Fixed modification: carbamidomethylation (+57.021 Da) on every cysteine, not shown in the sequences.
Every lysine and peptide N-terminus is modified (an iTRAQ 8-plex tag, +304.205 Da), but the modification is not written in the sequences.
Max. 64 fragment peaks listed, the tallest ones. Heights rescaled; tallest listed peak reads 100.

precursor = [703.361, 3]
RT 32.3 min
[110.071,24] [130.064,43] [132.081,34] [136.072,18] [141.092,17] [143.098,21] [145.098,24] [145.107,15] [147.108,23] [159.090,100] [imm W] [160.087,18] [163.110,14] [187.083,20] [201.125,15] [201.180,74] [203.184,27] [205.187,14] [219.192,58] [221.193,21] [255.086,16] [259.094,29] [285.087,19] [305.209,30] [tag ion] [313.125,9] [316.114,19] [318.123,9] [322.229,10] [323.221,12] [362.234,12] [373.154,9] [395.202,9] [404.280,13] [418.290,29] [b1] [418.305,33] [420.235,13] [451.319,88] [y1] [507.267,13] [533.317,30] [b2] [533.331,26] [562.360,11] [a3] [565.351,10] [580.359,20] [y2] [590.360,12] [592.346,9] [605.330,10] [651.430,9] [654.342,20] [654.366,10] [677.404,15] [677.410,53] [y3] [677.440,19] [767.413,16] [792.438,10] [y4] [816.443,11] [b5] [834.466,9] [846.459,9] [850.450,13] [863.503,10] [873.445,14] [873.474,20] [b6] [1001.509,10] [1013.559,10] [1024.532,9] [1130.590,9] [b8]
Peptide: IN(+0.98)GPEGWAWDPEK
Reliability: very high
Competing matches: none
Modified residues: deamidation on N2; Theoretical neutral mass: 2107.0836 Da; Observed mass: 2107.061 Da; Order not fixed by the main ion series: G3-E5, W7-A8

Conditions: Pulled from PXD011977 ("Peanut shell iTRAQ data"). Sample organism: Arachis hypogaea. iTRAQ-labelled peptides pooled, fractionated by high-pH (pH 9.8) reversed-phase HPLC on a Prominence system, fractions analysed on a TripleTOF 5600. Sample details: run type: fraction series; material: shell; extract: high-pH reversed-phase peptide fraction; itraq channels: mixed treatment conditions. Proteins were digested with trypsin. Mass spectrometer: TripleTOF 5600.